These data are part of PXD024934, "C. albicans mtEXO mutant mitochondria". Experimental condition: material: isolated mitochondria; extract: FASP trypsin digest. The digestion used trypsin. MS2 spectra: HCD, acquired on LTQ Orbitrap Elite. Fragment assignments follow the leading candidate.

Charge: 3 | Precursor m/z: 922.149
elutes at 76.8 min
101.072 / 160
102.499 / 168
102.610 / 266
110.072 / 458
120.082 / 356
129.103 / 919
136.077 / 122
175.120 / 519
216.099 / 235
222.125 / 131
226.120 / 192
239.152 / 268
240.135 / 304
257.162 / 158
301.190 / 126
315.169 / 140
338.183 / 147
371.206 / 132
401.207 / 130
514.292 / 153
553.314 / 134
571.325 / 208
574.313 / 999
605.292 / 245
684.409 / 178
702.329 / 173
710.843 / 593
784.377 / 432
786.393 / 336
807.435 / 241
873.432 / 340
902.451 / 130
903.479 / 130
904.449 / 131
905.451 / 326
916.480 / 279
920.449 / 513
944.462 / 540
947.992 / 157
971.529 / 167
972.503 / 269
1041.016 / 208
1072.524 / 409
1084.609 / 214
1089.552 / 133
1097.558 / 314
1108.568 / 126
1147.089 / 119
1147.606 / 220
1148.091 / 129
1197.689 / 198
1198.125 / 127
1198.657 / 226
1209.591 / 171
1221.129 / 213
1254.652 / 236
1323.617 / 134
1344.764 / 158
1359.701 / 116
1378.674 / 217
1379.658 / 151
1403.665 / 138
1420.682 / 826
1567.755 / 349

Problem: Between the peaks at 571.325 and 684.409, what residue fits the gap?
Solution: The distance between the peaks is 113.084, which fits the residue mass of leucine or isoleucine (L/I), 113.084.

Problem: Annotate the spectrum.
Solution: {"175.120": "y1 +R", "338.183": "y2 +Y", "574.313": "y4 +HV", "786.393": "y6 +PD", "873.432": "y7 +S", "944.462": "y8 +A", "1072.524": "y9 +Q", "1209.591": "y10 +H", "605.292": "y10++", "1323.617": "y11 +N", "1420.682": "y12 +P", "710.843": "y12++", "1567.755": "y13 +F", "784.377": "y13++", "947.992": "y16++ +TLI", "1041.016": "y18++ +AD", "1097.558": "y19++ +I", "1147.089": "y20++ +V", "1254.652": "y22++ +NT", "257.162": "b2 +KQ", "371.206": "b3 +N", "571.325": "b5 +TV", "684.409": "b6 +I", "971.529": "b9 +ADT", "1084.609": "b10 +L", "1197.689": "b11 +I", "1344.764": "b12 +F", "1403.665": "y12-NH3", "702.329": "y12-NH3++", "239.152": "b2-H2O", "240.135": "b2-NH3", "553.314": "b5-H2O", "916.480": "p-NH3+++", "216.099": "int NT", "315.169": "int NTV", "401.207": "int IADT", "101.072": "imm(Q)", "110.072": "imm(H)", "120.082": "imm(F)", "136.077": "imm(Y)"}

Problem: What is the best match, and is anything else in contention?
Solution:
  KQNTVIADTLIFPNHQASPDHVYR, 99%